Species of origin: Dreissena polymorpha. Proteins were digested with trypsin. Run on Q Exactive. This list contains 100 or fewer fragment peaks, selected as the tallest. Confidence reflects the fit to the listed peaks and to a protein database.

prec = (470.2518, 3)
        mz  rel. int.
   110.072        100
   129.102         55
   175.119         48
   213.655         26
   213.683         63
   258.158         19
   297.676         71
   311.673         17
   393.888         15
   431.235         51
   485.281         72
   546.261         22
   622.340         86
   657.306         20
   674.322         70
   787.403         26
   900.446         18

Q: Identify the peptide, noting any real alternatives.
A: TRVQHLQDQQR, probability 0.99

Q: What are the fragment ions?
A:
110.072 → imm H
622.340 → b5
485.281 → b4
674.322 → y5
431.235 → y3
175.119 → y1
787.403 → y6
546.261 → y4
258.158 → b2
311.673 → b5^2